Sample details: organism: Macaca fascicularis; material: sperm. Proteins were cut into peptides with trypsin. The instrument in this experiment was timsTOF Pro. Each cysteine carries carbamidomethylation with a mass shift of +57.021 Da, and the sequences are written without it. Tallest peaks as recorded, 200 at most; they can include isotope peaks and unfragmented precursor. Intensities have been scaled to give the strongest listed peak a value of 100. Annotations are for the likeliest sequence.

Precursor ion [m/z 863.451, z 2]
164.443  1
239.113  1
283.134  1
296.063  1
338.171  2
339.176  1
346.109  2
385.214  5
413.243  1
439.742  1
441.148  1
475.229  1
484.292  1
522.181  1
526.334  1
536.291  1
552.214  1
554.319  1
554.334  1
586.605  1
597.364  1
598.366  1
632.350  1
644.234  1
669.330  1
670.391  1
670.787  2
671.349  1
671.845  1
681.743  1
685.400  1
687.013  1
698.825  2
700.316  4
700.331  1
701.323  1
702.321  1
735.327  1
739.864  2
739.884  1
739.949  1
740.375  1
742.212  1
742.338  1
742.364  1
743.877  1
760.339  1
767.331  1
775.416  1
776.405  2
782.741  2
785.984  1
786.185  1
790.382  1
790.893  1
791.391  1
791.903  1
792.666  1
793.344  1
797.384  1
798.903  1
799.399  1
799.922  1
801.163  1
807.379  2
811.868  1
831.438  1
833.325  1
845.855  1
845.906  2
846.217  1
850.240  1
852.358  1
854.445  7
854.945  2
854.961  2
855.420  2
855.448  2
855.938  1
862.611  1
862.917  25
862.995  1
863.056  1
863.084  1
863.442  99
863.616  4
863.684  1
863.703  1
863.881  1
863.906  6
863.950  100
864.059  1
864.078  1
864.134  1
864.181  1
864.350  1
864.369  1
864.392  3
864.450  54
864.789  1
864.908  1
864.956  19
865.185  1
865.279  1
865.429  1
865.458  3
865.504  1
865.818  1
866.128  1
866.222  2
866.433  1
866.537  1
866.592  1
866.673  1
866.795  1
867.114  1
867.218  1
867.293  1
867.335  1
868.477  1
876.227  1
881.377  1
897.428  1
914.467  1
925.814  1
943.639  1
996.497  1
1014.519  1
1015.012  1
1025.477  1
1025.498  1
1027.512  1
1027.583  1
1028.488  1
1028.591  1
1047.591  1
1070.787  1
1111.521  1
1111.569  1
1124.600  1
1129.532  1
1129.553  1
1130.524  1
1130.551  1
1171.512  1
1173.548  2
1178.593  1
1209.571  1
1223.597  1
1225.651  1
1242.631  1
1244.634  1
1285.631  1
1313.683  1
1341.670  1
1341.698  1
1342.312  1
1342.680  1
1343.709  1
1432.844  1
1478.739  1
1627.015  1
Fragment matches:
484.292  y4
597.364  y5
385.214  b3
700.331  b6
914.467  b8
1129.532  b10
1242.631  b11
1341.698  b12
671.349  b12^2+
1478.739  b13
739.884  b13^2+
1124.600  y10-NH3
897.428  b8-NH3
1025.477  b9-NH3
1111.521  b10-H2O
854.445  parent-H2O^2+
854.961  parent-NH3^2+
671.845  b12^2+ iso1
854.945  parent-H2O^2+ iso1
855.448  parent-H2O^2+ iso2
Peptide matches:
- LRDAEDTLQSLVHTK, probability 99%
Modified residues: none
Intensity explained: 7%
Backbone bonds with an ion: 7 of 14
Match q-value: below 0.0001
Observed mass: 1724.887 Da